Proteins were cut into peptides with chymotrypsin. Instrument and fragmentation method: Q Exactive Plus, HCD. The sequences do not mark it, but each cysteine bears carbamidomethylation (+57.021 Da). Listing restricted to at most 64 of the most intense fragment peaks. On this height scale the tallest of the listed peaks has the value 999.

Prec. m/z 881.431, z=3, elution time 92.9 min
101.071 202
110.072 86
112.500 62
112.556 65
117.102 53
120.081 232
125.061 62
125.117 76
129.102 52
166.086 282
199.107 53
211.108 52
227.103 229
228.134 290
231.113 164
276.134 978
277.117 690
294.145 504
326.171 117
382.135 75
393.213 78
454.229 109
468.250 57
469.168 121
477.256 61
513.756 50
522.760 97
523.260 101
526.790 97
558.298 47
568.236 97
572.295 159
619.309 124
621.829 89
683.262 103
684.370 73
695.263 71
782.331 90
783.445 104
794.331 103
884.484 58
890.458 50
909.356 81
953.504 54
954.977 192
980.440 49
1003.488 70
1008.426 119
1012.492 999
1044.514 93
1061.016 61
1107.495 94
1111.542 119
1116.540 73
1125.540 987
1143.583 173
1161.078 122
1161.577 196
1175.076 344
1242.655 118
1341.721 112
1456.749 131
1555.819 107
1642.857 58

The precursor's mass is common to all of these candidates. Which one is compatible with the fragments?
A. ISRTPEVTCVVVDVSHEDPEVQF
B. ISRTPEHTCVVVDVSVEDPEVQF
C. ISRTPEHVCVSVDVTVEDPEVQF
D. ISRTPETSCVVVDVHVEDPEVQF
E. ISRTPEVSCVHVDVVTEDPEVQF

ISRTPEVTCVVVDVSHEDPEVQF, option A. Series b and y, matched ions: 22 for A, 11 for B, 11 for C, 11 for D and 12 for E.

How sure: almost certain, 99%
Fragment assignments:
101.071: imm. Q
110.072: imm. H
120.081: imm. F
166.086: y1
199.107: int. TP
227.103: int. PE
228.134: int. VQ
276.134: y2-H2O
277.117: y2-NH3
294.145: y2
326.171: int. PEV
382.135: int. HED
393.213: y3
454.229: int. PEVQ
469.168: int. SHED
513.756: b9-H2O 2+
522.760: b9 2+
523.260: b9 2+ iso1
572.295: b10 2+
619.309: y5
621.829: b11 2+
684.370: b6
884.484: b8
890.458: b16 2+
954.977: b17 2+
1003.488: b18-H2O 2+
1012.492: b18 2+
1044.514: b9
1061.016: b19 2+
1116.540: b20-H2O 2+
1125.540: b20 2+
1143.583: b10
1175.076: b21 2+
1242.655: b11
1341.721: b12
1456.749: b13
1555.819: b14
1642.857: b15